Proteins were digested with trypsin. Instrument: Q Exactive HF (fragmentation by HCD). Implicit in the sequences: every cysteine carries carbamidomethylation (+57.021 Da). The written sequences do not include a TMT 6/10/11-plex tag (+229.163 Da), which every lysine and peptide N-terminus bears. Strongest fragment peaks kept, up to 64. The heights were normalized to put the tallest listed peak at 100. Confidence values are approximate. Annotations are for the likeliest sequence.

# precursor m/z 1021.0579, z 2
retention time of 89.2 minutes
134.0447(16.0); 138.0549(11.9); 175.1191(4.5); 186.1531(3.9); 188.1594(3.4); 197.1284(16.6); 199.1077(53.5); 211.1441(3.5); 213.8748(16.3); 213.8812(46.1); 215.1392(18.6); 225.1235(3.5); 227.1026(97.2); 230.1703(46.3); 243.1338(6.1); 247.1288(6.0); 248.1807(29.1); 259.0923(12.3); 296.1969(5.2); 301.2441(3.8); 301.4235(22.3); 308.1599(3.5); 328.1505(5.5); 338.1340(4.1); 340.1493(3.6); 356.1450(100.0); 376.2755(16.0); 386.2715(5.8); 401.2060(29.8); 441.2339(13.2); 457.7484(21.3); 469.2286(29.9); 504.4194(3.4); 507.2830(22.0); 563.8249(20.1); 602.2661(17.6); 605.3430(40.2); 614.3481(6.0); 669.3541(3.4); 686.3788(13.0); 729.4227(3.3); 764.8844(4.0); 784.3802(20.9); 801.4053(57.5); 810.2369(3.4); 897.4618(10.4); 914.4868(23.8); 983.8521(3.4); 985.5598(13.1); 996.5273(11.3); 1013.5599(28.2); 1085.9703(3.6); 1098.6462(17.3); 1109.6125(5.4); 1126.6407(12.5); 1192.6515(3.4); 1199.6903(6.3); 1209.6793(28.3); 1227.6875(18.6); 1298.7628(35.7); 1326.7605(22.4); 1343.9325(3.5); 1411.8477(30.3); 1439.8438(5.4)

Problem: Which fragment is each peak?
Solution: y1 at 134.04 | whole tag at 230.17 | y2 at 247.13 | internal PEE-H2O at 338.13 | internal PEE at 356.15 | b1 at 386.27 | internal IPEE at 469.23 | b8²⁺ at 563.82 | y5 at 602.27 | b9-H2O²⁺ at 605.34 | b9²⁺ at 614.35 | b4-NH3 at 669.35 | b4 at 686.38 | b5-NH3 at 784.38 | b5 at 801.41 | b6-NH3 at 897.46 | b6 at 914.49 | a7 at 985.56 | b7-NH3 at 996.53 | b7 at 1013.56 | a8 at 1098.65 | b8-NH3 at 1109.61 | b8 at 1126.64 | a9 at 1199.69 | b9-H2O at 1209.68 | b9 at 1227.69 | a10 at 1298.76 | b10 at 1326.76 | a11 at 1411.85 | b11 at 1439.84

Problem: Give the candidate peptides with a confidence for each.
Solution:
1. RGNEDIVITVIPEEID (firm, 99%)

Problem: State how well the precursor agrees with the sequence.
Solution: Taking 1021.0544 as the calculated m/z, the error equals +3.5 ppm.

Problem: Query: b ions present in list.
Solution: b1, b4, b5, b6, b7, b8, b9, b10 and b11.

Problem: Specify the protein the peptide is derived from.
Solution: Serine protease HTRA1 (Htra1, Q9R118), residues 464 to 479.